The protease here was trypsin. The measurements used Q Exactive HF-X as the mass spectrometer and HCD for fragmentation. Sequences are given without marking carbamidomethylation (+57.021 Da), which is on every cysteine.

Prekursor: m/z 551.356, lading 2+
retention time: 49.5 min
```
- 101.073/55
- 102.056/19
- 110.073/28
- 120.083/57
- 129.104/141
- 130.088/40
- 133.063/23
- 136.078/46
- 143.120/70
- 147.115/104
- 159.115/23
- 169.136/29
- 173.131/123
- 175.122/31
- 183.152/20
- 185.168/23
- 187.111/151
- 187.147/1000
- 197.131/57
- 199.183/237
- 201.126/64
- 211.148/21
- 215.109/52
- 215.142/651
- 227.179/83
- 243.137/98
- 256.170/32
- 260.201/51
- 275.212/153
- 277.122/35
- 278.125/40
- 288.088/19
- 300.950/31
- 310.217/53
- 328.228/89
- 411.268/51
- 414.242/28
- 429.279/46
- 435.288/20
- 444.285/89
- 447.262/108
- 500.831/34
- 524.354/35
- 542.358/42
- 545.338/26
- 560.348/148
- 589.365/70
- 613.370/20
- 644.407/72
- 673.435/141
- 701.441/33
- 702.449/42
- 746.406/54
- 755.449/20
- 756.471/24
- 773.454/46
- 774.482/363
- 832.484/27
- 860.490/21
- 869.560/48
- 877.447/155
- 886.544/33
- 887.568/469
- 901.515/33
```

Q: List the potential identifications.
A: {"TLLTLLGDKK": "99%"}

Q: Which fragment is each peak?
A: 187.147 a2, 215.142 b2, 887.568 y8, 774.482 y7, 199.183 LL-CO internal, 275.212 y2, 560.348 y5, 673.435 y6, 129.104 y1-H2O, 447.262 y4, 147.115 y1, 328.228 b3, 444.285 y8++, 227.179 LL internal, 197.131 b2-H2O, 310.217 b3-H2O, 411.268 b4-H2O, 869.560 y8-H2O, 429.279 b4, 542.358 b5, 130.088 y1-NH3, 524.354 b5-H2O, 500.831 y9++, 414.242 LGDK internal, 756.471 y7-H2O

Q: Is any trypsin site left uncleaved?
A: The count is 1, after K9.